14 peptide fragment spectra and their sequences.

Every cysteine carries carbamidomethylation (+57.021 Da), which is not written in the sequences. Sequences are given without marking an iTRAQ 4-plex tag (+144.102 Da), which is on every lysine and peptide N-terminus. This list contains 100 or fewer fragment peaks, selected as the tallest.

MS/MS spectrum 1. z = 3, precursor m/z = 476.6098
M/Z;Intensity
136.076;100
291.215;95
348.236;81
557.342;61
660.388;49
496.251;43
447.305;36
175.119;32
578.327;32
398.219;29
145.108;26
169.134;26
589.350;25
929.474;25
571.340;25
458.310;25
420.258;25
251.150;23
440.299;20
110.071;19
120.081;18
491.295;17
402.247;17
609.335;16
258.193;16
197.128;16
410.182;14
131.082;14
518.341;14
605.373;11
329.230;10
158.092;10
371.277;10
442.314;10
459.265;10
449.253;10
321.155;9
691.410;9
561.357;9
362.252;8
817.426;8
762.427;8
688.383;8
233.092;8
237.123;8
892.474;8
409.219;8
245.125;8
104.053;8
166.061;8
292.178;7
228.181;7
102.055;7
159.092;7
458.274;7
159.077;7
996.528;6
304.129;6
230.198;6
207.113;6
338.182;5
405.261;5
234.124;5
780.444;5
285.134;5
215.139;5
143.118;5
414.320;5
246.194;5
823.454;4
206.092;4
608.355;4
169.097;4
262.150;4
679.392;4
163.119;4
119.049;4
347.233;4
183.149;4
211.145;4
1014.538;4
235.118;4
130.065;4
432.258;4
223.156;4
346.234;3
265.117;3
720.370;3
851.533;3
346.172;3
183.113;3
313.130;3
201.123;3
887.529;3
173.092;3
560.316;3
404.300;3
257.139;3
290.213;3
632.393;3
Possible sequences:
  LLSMAYSAVGK | confident, 99%
Calculated monoisotopic mass: 1426.8098 Da | Error: -1.5 ppm | Explained intensity: 42%
Peak labels:
y1+: 291.215
y2+: 348.236
y3+: 447.305
y4+: 518.341
y5+: 605.373
b1+: 258.193
b2+: 371.277
b3+: 458.310
b4+: 589.350
b5+: 660.388
b6+: 823.454
b3-H2O+: 440.299
b4-H2O+: 571.340
b7-H2O+: 892.474
a1+: 230.198
a4+: 561.357
a5+: 632.393
imm(M): 104.053
imm(Y): 136.076
tag ion: 145.108

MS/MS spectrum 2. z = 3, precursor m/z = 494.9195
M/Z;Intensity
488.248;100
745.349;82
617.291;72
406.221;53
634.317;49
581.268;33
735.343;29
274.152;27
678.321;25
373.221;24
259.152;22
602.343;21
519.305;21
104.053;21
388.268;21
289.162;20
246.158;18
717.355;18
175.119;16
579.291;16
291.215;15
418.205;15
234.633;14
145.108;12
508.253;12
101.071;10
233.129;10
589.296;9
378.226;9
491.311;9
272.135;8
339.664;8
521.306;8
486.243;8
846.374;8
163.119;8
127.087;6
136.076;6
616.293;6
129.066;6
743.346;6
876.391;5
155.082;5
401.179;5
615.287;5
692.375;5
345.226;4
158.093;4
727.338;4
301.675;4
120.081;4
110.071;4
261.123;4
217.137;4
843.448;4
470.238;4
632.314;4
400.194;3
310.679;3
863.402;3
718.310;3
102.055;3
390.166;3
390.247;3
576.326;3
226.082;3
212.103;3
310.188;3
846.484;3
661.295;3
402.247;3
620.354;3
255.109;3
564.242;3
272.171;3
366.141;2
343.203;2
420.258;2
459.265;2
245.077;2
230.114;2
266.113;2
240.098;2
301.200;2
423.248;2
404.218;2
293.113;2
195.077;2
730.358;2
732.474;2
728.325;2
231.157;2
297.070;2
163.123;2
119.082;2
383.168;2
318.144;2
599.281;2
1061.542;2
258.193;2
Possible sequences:
  NFITQGPYENR | confident, 99%
Calculated monoisotopic mass: 1481.7385 Da | Error: -1.2 ppm | Explained intensity: 35%
Peak labels:
y1+: 175.119
y2+: 289.162
y3+: 418.205
y4+: 581.268
y5+: 678.321
y5++: 339.664
y6+: 735.343
y7+: 863.402
b1+: 259.152
b2+: 406.221
b3+: 519.305
b4+: 620.354
y1-NH3+: 158.093
y2-NH3+: 272.135
y3-H2O+: 400.194
y3-NH3+: 401.179
y4-NH3+: 564.242
y5-NH3+: 661.295
y6-NH3+: 718.310
y7-NH3+: 846.374
b4-H2O+: 602.343
a1+: 231.157
a2+: 378.226
a3+: 491.311
internal GPY: 318.144
internal PYE: 390.166
imm(Q): 101.071
imm(E): 102.055
imm(F): 120.081
imm(Y): 136.076
tag ion: 145.108

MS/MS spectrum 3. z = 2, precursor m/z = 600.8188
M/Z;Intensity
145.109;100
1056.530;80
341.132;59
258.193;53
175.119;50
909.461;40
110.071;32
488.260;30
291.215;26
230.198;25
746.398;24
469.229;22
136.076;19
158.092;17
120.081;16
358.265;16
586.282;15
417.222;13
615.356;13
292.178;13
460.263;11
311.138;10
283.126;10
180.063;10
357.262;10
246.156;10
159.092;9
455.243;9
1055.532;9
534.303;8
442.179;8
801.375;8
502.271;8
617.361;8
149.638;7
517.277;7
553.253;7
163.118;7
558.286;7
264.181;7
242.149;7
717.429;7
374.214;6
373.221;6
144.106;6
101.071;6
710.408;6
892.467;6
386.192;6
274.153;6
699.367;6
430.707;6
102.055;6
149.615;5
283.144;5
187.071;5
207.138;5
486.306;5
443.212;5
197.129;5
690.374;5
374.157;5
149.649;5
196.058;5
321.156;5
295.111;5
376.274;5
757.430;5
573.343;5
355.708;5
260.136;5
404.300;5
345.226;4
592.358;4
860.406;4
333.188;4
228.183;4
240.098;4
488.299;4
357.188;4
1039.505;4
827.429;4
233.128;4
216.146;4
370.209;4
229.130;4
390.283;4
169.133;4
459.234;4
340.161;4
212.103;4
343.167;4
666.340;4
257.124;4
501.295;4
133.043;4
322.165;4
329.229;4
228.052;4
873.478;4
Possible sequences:
  FYMLQQAR | confident, 99%
Calculated monoisotopic mass: 1199.6243 Da | Error: -1.0 ppm | Explained intensity: 34%
Peak labels:
y1+: 175.119
y2+: 246.156
y3+: 374.214
y4+: 502.271
y5+: 615.356
y6+: 746.398
y7+: 909.461
b1+: 292.178
b2+: 455.243
b3+: 586.282
b4+: 699.367
b5+: 827.429
y1-NH3+: 158.092
y2-NH3+: 229.130
y3-NH3+: 357.188
a1+: 264.181
a3+: 558.286
internal LQQ: 370.209
imm(Q): 101.071
imm(F): 120.081
imm(Y): 136.076
tag ion: 145.109

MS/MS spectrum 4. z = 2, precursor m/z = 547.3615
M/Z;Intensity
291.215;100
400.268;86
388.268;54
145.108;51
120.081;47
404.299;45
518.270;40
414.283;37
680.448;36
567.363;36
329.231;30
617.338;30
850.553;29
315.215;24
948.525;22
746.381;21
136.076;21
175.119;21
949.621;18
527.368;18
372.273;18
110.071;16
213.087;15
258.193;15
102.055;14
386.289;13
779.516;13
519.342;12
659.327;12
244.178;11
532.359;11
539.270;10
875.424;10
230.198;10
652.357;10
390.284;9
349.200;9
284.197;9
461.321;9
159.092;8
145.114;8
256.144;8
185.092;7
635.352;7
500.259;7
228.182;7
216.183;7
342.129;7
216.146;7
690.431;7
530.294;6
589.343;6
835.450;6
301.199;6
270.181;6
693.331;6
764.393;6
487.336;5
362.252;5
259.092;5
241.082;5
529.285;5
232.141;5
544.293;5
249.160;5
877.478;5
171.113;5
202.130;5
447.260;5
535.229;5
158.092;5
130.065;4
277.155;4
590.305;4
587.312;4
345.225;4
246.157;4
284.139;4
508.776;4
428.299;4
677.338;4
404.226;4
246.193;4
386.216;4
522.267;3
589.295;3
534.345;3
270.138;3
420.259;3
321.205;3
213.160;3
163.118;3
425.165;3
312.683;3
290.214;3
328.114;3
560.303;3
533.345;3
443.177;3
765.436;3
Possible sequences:
  VAVLYLK | confident, 99%
Calculated monoisotopic mass: 1092.7151 Da | Error: -6.0 ppm | Explained intensity: 36%
Peak labels:
y1+: 291.215
y2+: 404.299
y3+: 567.363
y4+: 680.448
y5+: 779.516
y6+: 850.553
b1+: 244.178
b2+: 315.215
b3+: 414.283
b4+: 527.368
b5+: 690.431
a1+: 216.183
a3+: 386.289
internal AVL: 284.197
internal AVLY: 447.260
imm(Y): 136.076
tag ion: 145.108

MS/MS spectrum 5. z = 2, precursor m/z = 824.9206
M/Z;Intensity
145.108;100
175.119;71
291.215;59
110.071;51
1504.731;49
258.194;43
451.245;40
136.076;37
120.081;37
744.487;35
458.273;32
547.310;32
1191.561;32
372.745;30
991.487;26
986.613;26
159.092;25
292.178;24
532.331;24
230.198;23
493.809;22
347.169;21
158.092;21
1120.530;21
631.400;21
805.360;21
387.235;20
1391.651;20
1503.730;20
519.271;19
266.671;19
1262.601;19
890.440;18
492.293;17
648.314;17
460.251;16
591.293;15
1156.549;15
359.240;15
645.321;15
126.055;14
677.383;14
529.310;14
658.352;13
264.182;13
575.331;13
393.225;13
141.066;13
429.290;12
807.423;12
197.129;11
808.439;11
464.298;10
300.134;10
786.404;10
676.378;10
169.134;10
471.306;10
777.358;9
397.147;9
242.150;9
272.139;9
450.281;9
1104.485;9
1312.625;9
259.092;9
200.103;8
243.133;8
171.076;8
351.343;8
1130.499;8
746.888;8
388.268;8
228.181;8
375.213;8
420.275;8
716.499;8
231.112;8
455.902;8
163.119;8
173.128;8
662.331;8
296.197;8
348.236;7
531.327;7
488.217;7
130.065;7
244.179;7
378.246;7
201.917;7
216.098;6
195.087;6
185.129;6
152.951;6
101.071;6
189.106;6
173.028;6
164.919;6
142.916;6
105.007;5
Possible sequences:
  LEAAETLEECALR | confident, 99%
Calculated monoisotopic mass: 1647.8260 Da | Error: +0.4 ppm | Explained intensity: 32%
Peak labels:
y1+: 175.119
y3+: 359.240
y4+: 519.271
y5+: 648.314
y6+: 777.358
y7+: 890.440
y8+: 991.487
y9+: 1120.530
y10+: 1191.561
y11+: 1262.601
y12+: 1391.651
b1+: 258.194
b2+: 387.235
b3+: 458.273
b4+: 529.310
b5+: 658.352
y1-NH3+: 158.092
a1+: 230.198
tag ion: 145.108

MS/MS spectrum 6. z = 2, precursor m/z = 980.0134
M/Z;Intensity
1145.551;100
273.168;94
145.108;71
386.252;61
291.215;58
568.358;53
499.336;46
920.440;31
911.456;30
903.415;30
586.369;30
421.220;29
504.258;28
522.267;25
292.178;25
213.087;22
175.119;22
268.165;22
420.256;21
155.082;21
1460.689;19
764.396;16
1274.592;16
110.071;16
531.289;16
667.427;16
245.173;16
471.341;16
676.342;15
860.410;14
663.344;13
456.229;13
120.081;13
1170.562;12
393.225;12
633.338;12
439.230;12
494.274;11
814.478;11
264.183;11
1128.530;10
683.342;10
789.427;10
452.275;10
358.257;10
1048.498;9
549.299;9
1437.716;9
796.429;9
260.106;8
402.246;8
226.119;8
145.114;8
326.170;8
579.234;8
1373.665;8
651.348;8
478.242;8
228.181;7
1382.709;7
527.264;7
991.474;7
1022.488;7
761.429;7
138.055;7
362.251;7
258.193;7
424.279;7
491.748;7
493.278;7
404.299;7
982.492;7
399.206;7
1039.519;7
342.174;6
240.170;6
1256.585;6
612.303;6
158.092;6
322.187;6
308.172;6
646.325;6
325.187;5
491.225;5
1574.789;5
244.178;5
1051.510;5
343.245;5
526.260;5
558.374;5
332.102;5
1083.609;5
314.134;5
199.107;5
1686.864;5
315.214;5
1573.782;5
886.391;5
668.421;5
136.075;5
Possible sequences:
  QLLSVEPGAPGLGNCFR | confident, 99%
Calculated monoisotopic mass: 1958.0166 Da | Error: -2.2 ppm | Explained intensity: 55%
Peak labels:
y1+: 175.119
y2+: 322.187
y8+: 920.440
y9+: 991.474
y10+: 1048.498
y11+: 1145.551
y12+: 1274.592
y13+: 1373.665
y14+: 1460.689
y15+: 1573.782
y16+: 1686.864
b1+: 273.168
b2+: 386.252
b3+: 499.336
b4+: 586.369
b6+: 814.478
y1-NH3+: 158.092
y4-NH3+: 579.234
y8-NH3+: 903.415
y11-NH3+: 1128.530
y12-H2O+: 1256.585
b4-H2O+: 568.358
b5-H2O+: 667.427
a1+: 245.173
a2+: 358.257
a3+: 471.341
a4+: 558.374
internal PG: 155.082
internal PGA: 226.119
internal PGL: 268.165
internal PGLG: 325.187
internal VEP: 326.170
internal GNC: 332.102
internal GLGN: 342.174
internal PGLGN: 439.230
internal PGAPGL: 493.278
imm(F): 120.081
tag ion: 145.108
y15+ isotope: 1574.789

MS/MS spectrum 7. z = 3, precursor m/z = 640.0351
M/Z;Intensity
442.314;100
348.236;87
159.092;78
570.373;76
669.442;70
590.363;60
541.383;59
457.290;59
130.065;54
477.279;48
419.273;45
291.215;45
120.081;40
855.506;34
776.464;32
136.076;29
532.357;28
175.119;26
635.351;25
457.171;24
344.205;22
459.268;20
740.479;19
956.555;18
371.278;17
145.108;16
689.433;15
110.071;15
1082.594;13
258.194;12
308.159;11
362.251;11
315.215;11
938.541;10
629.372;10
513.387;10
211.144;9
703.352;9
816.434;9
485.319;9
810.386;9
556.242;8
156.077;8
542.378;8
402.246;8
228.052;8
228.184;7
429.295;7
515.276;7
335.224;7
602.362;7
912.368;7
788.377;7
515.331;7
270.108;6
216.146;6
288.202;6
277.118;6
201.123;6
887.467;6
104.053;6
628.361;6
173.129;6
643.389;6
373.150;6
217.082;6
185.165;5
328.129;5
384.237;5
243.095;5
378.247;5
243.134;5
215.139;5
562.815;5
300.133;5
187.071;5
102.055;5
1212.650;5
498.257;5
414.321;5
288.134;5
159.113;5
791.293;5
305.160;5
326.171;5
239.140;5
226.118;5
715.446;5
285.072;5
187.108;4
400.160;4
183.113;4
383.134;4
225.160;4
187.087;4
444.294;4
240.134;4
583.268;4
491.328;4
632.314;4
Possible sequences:
  AQILVADTWSVLEGK | confident, 99%
Calculated monoisotopic mass: 1917.0815 Da | Error: +1.0 ppm | Explained intensity: 48%
Peak labels:
y1+: 291.215
y2+: 348.236
y3+: 477.279
y3++: 239.140
y4+: 590.363
y5+: 689.433
y6+: 776.464
b1+: 216.146
b2+: 344.205
b3+: 457.290
b4+: 570.373
b5+: 669.442
b6+: 740.479
b7+: 855.506
b8+: 956.555
y3-H2O+: 459.268
b8-H2O+: 938.541
a3+: 429.295
a4+: 542.378
internal SV-CO: 159.113
internal AD: 187.071
internal SV: 187.108
internal LE-CO: 215.139
internal DT: 217.082
internal LE: 243.134
internal TW: 288.134
imm(E): 102.055
imm(W): 159.092
tag ion: 145.108

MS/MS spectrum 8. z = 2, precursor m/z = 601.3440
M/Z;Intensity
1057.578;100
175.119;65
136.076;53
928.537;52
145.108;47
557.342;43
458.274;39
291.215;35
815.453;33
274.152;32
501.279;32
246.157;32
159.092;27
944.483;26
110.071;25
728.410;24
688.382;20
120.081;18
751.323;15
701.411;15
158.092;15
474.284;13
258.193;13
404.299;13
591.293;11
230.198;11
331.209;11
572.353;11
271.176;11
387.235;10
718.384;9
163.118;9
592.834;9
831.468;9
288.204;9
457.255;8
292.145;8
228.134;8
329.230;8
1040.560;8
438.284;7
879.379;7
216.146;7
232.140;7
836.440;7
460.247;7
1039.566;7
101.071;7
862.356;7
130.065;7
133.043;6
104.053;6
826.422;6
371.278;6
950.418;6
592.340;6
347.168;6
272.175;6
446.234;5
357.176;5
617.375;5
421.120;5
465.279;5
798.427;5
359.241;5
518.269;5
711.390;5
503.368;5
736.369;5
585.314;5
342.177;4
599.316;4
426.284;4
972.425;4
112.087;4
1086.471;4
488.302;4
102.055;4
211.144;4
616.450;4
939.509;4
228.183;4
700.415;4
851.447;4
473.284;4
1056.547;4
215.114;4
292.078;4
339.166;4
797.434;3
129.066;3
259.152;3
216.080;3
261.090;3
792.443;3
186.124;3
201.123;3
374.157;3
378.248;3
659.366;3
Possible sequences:
  ELNVQWLR | confident, 99%
Calculated monoisotopic mass: 1200.6737 Da | Error: -0.2 ppm | Explained intensity: 39%
Peak labels:
y1+: 175.119
y2+: 288.204
y3+: 474.284
y5+: 701.411
y6+: 815.453
y7+: 928.537
b1+: 274.152
b2+: 387.235
b3+: 501.279
b5+: 728.410
y1-NH3+: 158.092
y2-NH3+: 271.176
y3-NH3+: 457.255
y4-NH3+: 585.314
y6-NH3+: 798.427
a1+: 246.157
a2+: 359.241
a3+: 473.284
a5+: 700.415
parent-H2O++: 592.340
parent-NH3++: 592.834
internal NVQ: 342.177
imm(Q): 101.071
imm(E): 102.055
imm(R-NH3): 112.087
imm(W): 159.092
tag ion: 145.108

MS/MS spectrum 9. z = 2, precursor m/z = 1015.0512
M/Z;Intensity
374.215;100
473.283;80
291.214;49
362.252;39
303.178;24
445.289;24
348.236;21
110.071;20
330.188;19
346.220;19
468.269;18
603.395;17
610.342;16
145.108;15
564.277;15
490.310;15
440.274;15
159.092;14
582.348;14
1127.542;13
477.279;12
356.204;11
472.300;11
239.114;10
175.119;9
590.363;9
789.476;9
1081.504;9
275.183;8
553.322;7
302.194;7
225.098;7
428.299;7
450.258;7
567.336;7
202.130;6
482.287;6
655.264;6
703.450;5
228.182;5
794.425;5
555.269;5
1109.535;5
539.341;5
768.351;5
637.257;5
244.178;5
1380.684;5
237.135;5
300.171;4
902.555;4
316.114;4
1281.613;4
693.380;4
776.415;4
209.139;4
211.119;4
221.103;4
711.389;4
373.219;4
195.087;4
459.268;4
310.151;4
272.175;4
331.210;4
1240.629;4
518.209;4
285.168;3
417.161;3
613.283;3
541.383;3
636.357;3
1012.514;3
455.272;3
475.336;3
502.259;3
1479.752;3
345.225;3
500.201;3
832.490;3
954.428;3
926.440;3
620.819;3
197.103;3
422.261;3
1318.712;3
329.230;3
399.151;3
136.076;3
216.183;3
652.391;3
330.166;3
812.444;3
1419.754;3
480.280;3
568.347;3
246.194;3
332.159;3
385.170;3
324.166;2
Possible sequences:
  GTAVHTTAEDLWIQAK | confident, 99%
Calculated monoisotopic mass: 2028.0884 Da | Error: -0.3 ppm | Explained intensity: 67%
Peak labels:
y1+: 291.214
y2+: 362.252
y3+: 490.310
y4+: 603.395
y5+: 789.476
y6+: 902.555
y10+: 1318.712
y11+: 1419.754
b1+: 202.130
b2+: 303.178
b3+: 374.215
b4+: 473.283
b5+: 610.342
b6+: 711.389
b7+: 812.444
b9+: 1012.514
b10+: 1127.542
b10++: 564.277
b11+: 1240.629
b11++: 620.819
y2-NH3+: 345.225
y3-H2O+: 472.300
b2-H2O+: 285.168
b3-H2O+: 356.204
b4-H2O+: 455.272
b6-H2O+: 693.380
b7-H2O+: 794.425
b10-H2O+: 1109.535
b10-H2O++: 555.269
a2+: 275.183
a3+: 346.220
a4+: 445.289
a5+: 582.348
internal VH-CO: 209.139
internal HT-CO: 211.119
internal HT-H2O: 221.103
internal VH: 237.135
internal HT: 239.114
internal LW-CO: 272.175
internal LW: 300.171
internal AED: 316.114
internal TAED: 417.161
imm(H): 110.071
imm(W): 159.092
tag ion: 145.108

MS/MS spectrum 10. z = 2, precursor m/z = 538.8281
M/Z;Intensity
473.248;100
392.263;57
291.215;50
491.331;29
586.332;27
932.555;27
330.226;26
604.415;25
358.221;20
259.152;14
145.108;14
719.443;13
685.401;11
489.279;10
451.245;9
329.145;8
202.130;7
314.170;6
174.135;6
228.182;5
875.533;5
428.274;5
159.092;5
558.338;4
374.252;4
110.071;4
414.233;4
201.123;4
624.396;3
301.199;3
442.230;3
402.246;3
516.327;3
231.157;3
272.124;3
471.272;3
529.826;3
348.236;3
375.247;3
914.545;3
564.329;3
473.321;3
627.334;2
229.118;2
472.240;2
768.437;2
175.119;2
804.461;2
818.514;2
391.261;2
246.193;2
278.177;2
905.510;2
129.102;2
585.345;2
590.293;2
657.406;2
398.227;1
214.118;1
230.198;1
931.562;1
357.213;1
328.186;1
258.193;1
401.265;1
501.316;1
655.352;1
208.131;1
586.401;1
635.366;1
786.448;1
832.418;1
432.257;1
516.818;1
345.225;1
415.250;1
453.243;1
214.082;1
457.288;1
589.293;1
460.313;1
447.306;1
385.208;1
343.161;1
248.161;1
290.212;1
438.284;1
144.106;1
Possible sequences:
  GGVDIVTK | confident, 99%
Calculated monoisotopic mass: 1075.6481 Da | Error: -6.0 ppm | Explained intensity: 72%
Peak labels:
y1+: 291.215
y2+: 392.263
y3+: 491.331
y4+: 604.415
y5+: 719.443
y6+: 818.514
y7+: 875.533
b1+: 202.130
b2+: 259.152
b3+: 358.221
b4+: 473.248
b5+: 586.332
b6+: 685.401
b7+: 786.448
y2-H2O+: 374.252
y3-H2O+: 473.321
y4-H2O+: 586.401
b7-H2O+: 768.437
a1+: 174.135
a2+: 231.157
a3+: 330.226
a5+: 558.338
a6+: 657.406
parent-H2O++: 529.826
internal VT: 201.123
internal DI: 229.118
internal GVD: 272.124
internal VDI: 328.186
internal GVDI: 385.208
tag ion: 145.108

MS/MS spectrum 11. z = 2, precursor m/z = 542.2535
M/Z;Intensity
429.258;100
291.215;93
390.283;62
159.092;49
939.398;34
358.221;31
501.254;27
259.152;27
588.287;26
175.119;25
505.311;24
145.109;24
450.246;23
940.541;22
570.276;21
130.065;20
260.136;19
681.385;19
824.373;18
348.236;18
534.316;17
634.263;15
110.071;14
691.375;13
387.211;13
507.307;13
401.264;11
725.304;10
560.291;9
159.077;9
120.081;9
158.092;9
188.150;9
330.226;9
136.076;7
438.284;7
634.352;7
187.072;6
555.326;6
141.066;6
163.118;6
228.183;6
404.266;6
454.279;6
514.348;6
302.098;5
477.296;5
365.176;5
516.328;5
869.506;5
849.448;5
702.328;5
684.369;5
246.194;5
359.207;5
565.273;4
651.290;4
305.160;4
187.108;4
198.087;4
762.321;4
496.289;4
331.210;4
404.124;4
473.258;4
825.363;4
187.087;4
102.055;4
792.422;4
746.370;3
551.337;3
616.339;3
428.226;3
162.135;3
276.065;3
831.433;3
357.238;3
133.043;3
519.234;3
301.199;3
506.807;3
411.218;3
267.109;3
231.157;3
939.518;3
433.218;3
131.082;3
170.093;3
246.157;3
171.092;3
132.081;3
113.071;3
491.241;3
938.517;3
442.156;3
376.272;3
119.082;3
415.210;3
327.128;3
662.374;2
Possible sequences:
  DVCDQFR | probable, 90%
Calculated monoisotopic mass: 1082.4937 Da | Error: -1.1 ppm | Explained intensity: 17%
Peak labels:
y1+: 175.119
y3+: 450.246
y4+: 565.273
y5+: 725.304
y6+: 824.373
b1+: 260.136
b2+: 359.207
b3+: 519.234
b4+: 634.263
b5+: 762.321
y1-NH3+: 158.092
y2-NH3+: 305.160
y3-NH3+: 433.218
a2+: 331.210
a3+: 491.241
imm(F): 120.081
imm(C(cam)): 133.043
tag ion: 145.109

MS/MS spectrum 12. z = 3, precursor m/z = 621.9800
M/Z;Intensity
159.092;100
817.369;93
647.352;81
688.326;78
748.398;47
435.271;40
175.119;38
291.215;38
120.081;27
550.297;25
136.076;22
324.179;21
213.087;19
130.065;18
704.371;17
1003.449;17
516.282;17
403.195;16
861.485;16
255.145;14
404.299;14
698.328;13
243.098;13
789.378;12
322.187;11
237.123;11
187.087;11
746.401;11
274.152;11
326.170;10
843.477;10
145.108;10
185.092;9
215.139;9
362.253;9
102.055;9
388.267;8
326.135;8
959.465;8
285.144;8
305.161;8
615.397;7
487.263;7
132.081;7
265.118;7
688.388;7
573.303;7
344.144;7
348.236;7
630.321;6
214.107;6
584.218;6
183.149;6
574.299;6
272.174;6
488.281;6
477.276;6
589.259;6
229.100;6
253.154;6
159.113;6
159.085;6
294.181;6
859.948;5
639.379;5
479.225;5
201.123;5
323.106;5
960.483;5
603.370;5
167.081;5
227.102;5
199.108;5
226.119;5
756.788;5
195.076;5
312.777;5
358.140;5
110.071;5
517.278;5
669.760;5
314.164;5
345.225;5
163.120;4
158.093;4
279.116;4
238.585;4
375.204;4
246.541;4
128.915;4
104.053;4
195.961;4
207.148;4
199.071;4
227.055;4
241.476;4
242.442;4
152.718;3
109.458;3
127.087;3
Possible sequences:
  EELGDEWLTPDLFR | confident, 99%
Calculated monoisotopic mass: 1862.9172 Da | Error: +0.5 ppm | Explained intensity: 61%
Peak labels:
y1+: 175.119
y2+: 322.187
y3+: 435.271
y4+: 550.297
y5+: 647.352
y5++: 324.179
y6+: 748.398
y7+: 861.485
b1+: 274.152
b2+: 403.195
b3+: 516.282
b4+: 573.303
b5+: 688.326
b6+: 817.369
b7+: 1003.449
y1-NH3+: 158.093
y2-NH3+: 305.161
y5-NH3+: 630.321
y7-H2O+: 843.477
a2+: 375.204
a3+: 488.281
a6+: 789.378
internal PD-CO: 185.092
internal TP: 199.108
internal PD: 213.087
internal LT: 215.139
internal PDL: 326.170
imm(E): 102.055
imm(F): 120.081
imm(W): 159.092
tag ion: 145.108

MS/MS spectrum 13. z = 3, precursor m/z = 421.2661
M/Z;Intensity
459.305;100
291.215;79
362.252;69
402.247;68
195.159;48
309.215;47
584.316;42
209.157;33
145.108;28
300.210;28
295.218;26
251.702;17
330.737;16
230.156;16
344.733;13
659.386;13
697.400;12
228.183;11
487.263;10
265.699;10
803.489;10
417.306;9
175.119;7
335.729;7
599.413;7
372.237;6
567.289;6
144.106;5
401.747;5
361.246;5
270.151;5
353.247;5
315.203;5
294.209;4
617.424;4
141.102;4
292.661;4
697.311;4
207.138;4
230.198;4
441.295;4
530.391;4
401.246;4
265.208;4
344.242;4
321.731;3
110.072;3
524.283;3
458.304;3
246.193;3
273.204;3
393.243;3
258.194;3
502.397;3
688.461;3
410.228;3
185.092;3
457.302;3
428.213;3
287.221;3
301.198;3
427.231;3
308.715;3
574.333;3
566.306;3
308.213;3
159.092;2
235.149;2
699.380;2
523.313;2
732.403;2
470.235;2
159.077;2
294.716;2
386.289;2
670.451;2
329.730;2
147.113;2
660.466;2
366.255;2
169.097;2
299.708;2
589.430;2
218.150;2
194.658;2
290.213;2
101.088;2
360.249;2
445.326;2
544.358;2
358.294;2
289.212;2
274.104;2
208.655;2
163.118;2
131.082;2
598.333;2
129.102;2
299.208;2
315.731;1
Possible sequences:
  KISADPAK | confident, 99%
Calculated monoisotopic mass: 1260.7767 Da | Error: -0.2 ppm | Explained intensity: 61%
Peak labels:
y1+: 291.215
y2+: 362.252
y3+: 459.305
y3++: 230.156
y4+: 574.333
y6+: 732.403
b1+: 417.306
b1++: 209.157
b2+: 530.391
b2++: 265.699
b3+: 617.424
b3++: 309.215
b4+: 688.461
b4++: 344.733
b5+: 803.489
b5++: 402.247
y1-H2O+: 273.204
y2-H2O+: 344.242
y3-H2O+: 441.295
b3-H2O+: 599.413
b3-H2O++: 300.210
b4-H2O+: 670.451
b4-H2O++: 335.729
b5-H2O++: 393.243
a2+: 502.397
a3+: 589.430
a4+: 660.466
internal SA-CO: 131.082
internal PA-CO: 141.102
internal SA: 159.077
internal PA: 169.097
internal SAD: 274.104
tag ion: 145.108

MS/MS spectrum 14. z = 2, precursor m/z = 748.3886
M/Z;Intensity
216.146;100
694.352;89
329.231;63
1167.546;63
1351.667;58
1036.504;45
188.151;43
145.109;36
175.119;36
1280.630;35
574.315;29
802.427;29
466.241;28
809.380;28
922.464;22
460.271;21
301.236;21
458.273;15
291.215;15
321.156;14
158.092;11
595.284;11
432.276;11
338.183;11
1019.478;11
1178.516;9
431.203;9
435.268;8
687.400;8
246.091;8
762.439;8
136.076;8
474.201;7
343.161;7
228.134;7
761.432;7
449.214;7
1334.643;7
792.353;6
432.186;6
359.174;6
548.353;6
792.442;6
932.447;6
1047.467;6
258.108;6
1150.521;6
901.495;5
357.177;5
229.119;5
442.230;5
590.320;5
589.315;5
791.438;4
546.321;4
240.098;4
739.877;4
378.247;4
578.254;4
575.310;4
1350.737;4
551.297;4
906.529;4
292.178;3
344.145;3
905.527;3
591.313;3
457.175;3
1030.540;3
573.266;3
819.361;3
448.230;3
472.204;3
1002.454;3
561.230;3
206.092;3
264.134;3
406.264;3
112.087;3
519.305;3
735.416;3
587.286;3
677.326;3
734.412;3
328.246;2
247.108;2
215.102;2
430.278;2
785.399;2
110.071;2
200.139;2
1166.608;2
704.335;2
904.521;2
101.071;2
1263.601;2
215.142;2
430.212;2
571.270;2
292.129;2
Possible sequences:
  AIMNLDVEQYR | confident, 99%
Calculated monoisotopic mass: 1494.7622 Da | Error: +0.3 ppm | Explained intensity: 77%
Peak labels:
y1+: 175.119
y2+: 338.183
y3+: 466.241
y4+: 595.284
y5+: 694.352
y6+: 809.380
y7+: 922.464
y8+: 1036.504
y9+: 1167.546
y10+: 1280.630
b1+: 216.146
b2+: 329.231
b3+: 460.271
b4+: 574.315
b5+: 687.400
b6+: 802.427
b7+: 901.495
b8+: 1030.540
y1-NH3+: 158.092
y2-NH3+: 321.156
y3-H2O+: 448.230
y3-NH3+: 449.214
y4-NH3+: 578.254
y5-NH3+: 677.326
y6-NH3+: 792.353
y8-NH3+: 1019.478
y9-NH3+: 1150.521
y10-NH3+: 1263.601
b6-NH3+: 785.399
a1+: 188.151
a2+: 301.236
a3+: 432.276
a4+: 546.321
parent-NH3++: 739.877
internal NL-CO: 200.139
internal DV: 215.102
internal NL: 228.134
internal LD: 229.119
internal EQ-H2O: 240.098
internal MN: 246.091
internal EQ: 258.108
internal QY-CO: 264.134
internal QY: 292.129
internal NLD: 343.161
internal DVE: 344.145
internal VEQ: 357.177
internal IMN: 359.174
internal NLDV: 442.230
internal DVEQ: 472.204
internal MNLD: 474.201
imm(Q): 101.071
imm(R-NH3): 112.087
imm(Y): 136.076
tag ion: 145.109

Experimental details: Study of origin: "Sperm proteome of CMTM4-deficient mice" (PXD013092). The biological material was derived from Mus musculus. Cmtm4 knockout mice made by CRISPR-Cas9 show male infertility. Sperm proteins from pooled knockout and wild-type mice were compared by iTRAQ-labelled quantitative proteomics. Experimental condition: material: sperm; itraq mix: Cmtm4 knockout and wild type. The digesting enzyme was trypsin. Mass spectrometer: Q Exactive.